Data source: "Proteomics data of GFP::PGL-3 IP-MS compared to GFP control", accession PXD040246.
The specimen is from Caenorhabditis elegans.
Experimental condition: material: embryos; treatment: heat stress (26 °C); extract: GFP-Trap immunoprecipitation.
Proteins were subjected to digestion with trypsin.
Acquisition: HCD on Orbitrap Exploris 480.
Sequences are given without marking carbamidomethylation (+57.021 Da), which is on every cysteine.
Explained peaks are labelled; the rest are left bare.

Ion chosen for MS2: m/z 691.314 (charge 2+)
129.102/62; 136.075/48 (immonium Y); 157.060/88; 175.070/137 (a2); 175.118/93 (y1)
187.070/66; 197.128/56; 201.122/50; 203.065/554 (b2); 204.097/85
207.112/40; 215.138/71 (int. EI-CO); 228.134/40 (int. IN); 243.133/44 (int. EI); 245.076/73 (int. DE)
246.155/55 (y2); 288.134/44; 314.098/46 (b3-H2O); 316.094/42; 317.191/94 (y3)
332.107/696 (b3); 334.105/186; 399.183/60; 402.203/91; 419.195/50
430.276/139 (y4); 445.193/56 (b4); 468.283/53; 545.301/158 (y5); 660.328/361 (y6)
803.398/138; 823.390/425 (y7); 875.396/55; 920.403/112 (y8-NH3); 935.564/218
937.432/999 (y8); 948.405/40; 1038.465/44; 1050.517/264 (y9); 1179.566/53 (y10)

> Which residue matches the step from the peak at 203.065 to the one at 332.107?
The residue matching the gap of 129.042 is glutamate (E), residue mass 129.043.

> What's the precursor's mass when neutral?
From (m/z − 1.00728) × 2 we get 1380.613 Da.

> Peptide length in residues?
It contains 12 residues.

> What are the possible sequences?
SDEINYDDLAAR
Confidence: high, 99%
Runners-up: n/a